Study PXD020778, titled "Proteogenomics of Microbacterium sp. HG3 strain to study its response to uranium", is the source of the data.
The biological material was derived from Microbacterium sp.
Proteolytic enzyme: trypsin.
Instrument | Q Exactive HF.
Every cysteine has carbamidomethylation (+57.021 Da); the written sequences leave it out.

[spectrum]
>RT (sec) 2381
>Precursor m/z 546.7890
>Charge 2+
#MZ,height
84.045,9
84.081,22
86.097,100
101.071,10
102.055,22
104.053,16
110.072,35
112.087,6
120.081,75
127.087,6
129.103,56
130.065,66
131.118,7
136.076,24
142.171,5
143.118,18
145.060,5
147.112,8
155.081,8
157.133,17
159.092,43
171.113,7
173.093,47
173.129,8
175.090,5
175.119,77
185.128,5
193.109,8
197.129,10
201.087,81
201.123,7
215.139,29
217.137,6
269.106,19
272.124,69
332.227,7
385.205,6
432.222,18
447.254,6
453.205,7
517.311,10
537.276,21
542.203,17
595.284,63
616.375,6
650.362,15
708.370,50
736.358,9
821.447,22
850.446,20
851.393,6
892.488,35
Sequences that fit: {"AEALLYAADR": "99%"}
Modified residues: none; Chemical formula: C48H77N13O16; Precursor mass error: +2.1 ppm; Matched intensity: 52%; Cleavages seen: 6 of 9; Neutral mass: 1091.563 Da; Order not shown by the fragments: A1-E2, A7-D9
Annotation: 175.119 [y1+ +R]; 432.222 [y4+ +AAD]; 595.284 [y5+ +Y]; 708.370 [y6+ +L]; 821.447 [y7+ +L]; 892.488 [y8+ +A]; 201.087 [b2+ +AE]; 272.124 [b3+ +A]; 385.205 [b4+ +L]; 173.093 [a2+]; 157.133 [internal AL-CO]; 185.128 [internal AL]; 84.045 [Imm-E-H2O]; 86.097 [Imm-L/I]; 102.055 [Imm-E]; 112.087 [Imm-R-NH3]; 136.076 [Imm-Y]